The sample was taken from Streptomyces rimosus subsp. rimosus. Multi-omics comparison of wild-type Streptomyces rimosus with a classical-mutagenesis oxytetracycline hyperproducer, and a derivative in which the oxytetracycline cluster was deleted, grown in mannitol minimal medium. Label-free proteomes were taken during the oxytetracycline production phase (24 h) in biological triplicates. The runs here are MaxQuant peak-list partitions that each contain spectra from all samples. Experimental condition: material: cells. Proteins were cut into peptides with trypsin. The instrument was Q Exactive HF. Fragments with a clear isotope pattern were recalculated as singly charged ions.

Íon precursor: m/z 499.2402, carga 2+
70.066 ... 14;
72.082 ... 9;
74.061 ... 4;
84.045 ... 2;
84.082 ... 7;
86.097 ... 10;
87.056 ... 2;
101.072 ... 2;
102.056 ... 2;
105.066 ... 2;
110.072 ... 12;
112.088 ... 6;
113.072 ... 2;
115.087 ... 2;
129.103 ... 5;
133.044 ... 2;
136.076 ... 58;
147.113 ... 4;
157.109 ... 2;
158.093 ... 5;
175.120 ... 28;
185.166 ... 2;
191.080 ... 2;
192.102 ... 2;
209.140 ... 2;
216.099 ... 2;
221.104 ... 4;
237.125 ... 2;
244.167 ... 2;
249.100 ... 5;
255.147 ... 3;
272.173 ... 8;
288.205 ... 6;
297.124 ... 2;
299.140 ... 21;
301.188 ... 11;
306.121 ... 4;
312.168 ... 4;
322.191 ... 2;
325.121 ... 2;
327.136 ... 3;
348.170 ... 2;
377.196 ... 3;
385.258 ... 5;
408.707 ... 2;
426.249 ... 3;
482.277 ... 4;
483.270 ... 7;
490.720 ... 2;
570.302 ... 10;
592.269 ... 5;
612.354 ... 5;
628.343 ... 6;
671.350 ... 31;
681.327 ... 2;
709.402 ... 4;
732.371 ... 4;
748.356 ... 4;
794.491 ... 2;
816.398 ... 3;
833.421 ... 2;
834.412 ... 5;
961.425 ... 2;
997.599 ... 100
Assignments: 175.120 y1+ +R | 272.173 y2+ +P | 426.249 y4+ +PG | 483.270 y5+ +G | 570.302 y6+ +S | 671.350 y7+ +T | 834.412 y8+ +Y | 327.136 b2+ +YY | 157.109 y1-H2O+ | 158.093 y1-NH3+ | 255.147 y2-NH3+ | 312.168 y3-NH3+ | 816.398 y8-H2O+ | 408.707 y8-H2O++ | 299.140 a2+ | 70.066 imm. P | 74.061 imm. T | 112.088 imm. R-NH3 | 136.076 imm. Y
Potential peptides:
- YYTSGPGPR (99%)
Formula: C45H64N12O14; Intensity explained: 45%; Backbone bonds with an ion: 7 of 8; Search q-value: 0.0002; Source protein: NlpC/P60 domain-containing protein (SRIMR7_26005, A0ABY3Z630); Protein positions: 393-401; Taxon: Streptomyces rimosus; Measured neutral mass: 996.466 Da